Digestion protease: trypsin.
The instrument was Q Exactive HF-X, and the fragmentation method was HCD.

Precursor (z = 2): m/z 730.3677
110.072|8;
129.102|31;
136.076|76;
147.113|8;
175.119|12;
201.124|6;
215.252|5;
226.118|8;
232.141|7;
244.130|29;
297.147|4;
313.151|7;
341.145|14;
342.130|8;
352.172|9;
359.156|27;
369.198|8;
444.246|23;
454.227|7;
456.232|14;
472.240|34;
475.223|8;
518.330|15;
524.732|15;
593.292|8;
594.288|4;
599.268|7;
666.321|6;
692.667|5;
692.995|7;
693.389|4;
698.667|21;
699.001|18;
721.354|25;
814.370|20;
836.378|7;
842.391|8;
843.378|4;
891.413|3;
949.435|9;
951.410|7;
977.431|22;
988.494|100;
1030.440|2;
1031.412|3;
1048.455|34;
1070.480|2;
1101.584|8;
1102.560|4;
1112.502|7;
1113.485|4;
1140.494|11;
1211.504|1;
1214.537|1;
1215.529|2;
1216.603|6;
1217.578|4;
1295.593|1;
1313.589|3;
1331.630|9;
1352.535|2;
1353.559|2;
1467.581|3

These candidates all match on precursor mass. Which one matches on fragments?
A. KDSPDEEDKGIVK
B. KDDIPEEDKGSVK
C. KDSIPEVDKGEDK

Answer: B, KDDIPEEDKGSVK. b and y ions that find a matching peak: 6 for A, 10 for B and 6 for C.

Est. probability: 0.99
Fragment annotation:
- y1-H2O, 129.102
- y1, 147.113
- b2-H2O, 226.118
- b2, 244.130
- b3-H2O, 341.145
- b3-NH3, 342.130
- b3, 359.156
- a4, 444.246
- b4-H2O, 454.227
- b4, 472.240
- y5, 518.330
- b11-NH3²⁺, 599.268
- y12²⁺, 666.321
- y9, 988.494
- y10, 1101.584
- y11, 1216.603
- y12, 1331.630